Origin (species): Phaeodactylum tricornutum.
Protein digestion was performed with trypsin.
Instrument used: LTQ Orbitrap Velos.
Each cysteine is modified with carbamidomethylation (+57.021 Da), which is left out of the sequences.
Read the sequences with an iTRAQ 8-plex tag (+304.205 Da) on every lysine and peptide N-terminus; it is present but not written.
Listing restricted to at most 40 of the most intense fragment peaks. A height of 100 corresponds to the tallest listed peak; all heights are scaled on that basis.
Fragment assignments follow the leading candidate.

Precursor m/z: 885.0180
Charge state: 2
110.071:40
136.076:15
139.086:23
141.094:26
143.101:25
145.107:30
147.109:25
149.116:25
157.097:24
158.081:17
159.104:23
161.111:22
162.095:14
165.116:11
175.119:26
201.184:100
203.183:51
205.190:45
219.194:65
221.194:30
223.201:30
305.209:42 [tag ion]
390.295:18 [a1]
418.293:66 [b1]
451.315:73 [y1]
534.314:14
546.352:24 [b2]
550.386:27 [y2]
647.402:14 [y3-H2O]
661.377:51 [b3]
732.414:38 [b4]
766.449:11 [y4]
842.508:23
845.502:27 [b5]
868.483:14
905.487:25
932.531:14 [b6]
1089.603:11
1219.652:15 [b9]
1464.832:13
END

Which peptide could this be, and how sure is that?
IQDALSATDVK (99%)